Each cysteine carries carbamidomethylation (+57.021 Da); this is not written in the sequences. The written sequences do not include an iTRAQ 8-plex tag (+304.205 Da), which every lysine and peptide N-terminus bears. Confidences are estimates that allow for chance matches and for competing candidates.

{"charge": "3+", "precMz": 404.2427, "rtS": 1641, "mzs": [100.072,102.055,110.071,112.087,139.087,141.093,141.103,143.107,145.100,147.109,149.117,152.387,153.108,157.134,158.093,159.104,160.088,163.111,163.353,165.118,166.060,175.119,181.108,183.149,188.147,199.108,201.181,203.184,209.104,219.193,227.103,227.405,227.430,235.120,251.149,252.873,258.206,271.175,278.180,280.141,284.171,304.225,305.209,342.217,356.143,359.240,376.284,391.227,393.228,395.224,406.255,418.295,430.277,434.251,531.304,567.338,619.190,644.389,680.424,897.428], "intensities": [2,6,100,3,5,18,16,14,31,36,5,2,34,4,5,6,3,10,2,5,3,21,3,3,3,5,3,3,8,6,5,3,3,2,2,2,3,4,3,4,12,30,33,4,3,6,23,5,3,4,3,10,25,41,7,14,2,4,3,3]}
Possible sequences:
* EPIHAALR 99%
Molecular formula: C47[13C]7H91N16[15N]O14 | Calculated mass: 1209.7137 Da | Precursor mass error: -6.1 ppm | Explained intensity: 50% | Bonds covered: 6 of 7 | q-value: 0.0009 | Measured neutral mass: 1209.706 Da | Residues the ladder does not order: A6-L7
Interpreted peaks:
mz,ion
175.119,y(1)
359.240,y(3)
430.277,y(4)
567.338,y(5)
284.171,y(5)²⁺
680.424,y(6)
434.251,b(1)
531.304,b(2)
644.389,b(3)
391.227,b(4)²⁺
158.093,y(1)-NH3
271.175,y(2)-NH3
342.217,y(3)-NH3
406.255,a(1)
181.108,internal HA-CO
209.104,internal HA
251.149,internal IH
280.141,internal HAA
102.055,E immonium
110.071,H immonium
112.087,R-NH3 immonium
305.209,intact tag

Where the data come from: Sample species: Capra hircus. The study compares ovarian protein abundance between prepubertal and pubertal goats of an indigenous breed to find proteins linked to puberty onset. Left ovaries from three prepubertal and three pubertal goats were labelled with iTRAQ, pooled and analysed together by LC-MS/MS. Recorded for this sample: strain: Anhui white goat; material: ovary; itraq mix: prepubertal and pubertal ovaries. Protease for the digest: trypsin. The instrument in this experiment was Q Exactive HF.